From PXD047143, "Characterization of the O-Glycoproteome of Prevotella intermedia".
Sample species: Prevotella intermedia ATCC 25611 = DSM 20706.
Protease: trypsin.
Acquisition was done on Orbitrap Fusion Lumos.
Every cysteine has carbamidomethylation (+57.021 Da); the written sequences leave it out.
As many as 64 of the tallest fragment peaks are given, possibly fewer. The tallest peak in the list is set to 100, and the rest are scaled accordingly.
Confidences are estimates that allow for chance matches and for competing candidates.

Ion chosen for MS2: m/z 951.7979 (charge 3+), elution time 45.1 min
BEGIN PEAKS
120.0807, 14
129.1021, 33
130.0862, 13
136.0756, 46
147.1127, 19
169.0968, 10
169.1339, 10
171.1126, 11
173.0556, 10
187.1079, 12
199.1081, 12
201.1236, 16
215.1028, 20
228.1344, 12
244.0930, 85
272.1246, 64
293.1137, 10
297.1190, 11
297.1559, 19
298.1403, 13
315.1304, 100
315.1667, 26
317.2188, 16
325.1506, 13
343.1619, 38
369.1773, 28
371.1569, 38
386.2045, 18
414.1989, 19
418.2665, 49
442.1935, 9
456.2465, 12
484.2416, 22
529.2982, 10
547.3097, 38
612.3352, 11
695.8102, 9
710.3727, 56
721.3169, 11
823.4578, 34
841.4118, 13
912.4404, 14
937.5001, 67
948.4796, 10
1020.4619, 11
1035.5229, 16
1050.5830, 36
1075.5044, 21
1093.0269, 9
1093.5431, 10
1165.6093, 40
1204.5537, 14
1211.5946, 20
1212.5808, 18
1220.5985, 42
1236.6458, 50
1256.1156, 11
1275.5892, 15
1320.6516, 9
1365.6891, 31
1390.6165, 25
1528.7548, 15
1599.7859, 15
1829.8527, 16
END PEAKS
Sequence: VDGAAPTGN(+0.98)IKNDAYEADINLYETGLK
Match confidence: moderate, 65%
Other contenders: VDGAAPTGNIKN(+0.98)DAYEADINLYETGLK - very low, 30%
Measured neutral mass: 2852.372 Da
Marked peaks for the leading candidate:
129.1021 → y1-H2O
130.0862 → y1-NH3
136.0756 → imm(Y)
147.1127 → y1
169.0968 → AP internal
171.1126 → GL internal
173.0556 → DG internal
187.1079 → a2
199.1081 → PT internal
201.1236 → y4-NH3^2+
215.1028 → b2
228.1344 → IN internal
244.0930 → DGA internal
272.1246 → b3
293.1137 → YE internal
297.1559 → GAAP internal
315.1304 → DGAA internal
315.1667 → a4
317.2188 → y3
325.1506 → b4-H2O
343.1619 → b4
371.1569 → PTGN(+0.98) internal
386.2045 → a5
414.1989 → b5
418.2665 → y4
456.2465 → DINL internal
484.2416 → PTGN(+0.98)I internal
529.2982 → y5-H2O
547.3097 → y5
612.3352 → PTGN(+0.98)IK internal
710.3727 → y6
823.4578 → y7
937.5001 → y8
1035.5229 → y18^2+
1050.5830 → y9
1165.6093 → y10
1211.5946 → y22-H2O^2+
1220.5985 → y22^2+
1236.6458 → y11
1256.1156 → y23^2+
1365.6891 → y12
1528.7548 → y13
1599.7859 → y14